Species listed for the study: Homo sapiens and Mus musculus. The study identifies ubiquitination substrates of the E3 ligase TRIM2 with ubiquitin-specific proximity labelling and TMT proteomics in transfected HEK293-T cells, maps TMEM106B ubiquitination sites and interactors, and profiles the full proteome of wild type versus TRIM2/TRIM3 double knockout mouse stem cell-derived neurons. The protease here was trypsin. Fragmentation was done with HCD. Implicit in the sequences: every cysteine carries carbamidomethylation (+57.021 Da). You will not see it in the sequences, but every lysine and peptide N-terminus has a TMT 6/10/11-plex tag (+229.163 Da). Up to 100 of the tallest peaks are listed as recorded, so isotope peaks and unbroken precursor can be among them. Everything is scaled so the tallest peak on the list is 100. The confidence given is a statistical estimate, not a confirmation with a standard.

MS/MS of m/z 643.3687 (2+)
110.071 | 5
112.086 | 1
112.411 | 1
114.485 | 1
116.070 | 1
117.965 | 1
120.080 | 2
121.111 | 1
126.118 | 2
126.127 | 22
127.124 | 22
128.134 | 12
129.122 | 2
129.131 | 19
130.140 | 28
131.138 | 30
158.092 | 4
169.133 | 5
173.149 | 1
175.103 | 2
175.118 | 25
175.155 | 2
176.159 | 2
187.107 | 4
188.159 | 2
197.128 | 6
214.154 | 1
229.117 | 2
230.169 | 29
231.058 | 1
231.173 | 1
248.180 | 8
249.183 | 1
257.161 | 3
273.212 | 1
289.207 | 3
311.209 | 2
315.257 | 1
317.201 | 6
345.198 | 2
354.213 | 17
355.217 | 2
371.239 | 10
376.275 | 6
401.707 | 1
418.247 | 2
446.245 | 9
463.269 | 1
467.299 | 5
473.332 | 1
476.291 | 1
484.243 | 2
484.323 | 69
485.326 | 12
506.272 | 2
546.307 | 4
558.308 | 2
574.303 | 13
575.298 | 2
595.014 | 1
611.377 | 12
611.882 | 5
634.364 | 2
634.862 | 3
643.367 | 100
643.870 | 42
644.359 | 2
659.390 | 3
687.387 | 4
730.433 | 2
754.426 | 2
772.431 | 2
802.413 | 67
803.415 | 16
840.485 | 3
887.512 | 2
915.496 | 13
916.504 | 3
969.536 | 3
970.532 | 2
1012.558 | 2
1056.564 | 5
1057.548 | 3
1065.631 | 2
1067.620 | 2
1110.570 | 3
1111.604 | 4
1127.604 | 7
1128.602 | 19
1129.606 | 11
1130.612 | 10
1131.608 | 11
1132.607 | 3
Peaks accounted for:
mz,ion
175.118,y1
371.239,y3
484.323,y4
840.485,y7
969.536,y8
317.201,b1
446.245,b2
574.303,b3
687.387,b4
802.413,b5
915.496,b6
1012.558,b7
158.092,y1-NH3
257.161,y2-NH3
354.213,y3-NH3
467.299,y4-NH3
289.207,a1
418.247,a2
546.307,a3
659.390,a4
634.364,parent-H2O++
643.367,parent++
169.133,int(PV-CO)
197.128,int(PV)
229.117,int(LD)
112.086,Imm-R-NH3
230.169,tag ion
126.118,reporter ion
126.127,reporter ion
127.124,reporter ion
128.134,reporter ion
129.131,reporter ion
130.140,reporter ion
131.138,reporter ion
231.173,tag ion isotope
355.217,y3-NH3 isotope
485.326,y4 isotope
634.862,parent-H2O++ isotope
643.870,parent++ isotope
803.415,b5 isotope
916.504,b6 isotope
970.532,y8 isotope
Hits:
  SEQLDLPVR, probability 0.99
Modified residues: only the fixed ones
Molecular formula: C53[13C]4H97N14[15N]O18
Theoretical neutral mass: 1284.7241 Da
Precursor error: -0.9 ppm
Bonds covered: 8 of 8
Residues whose order the peaks leave open: none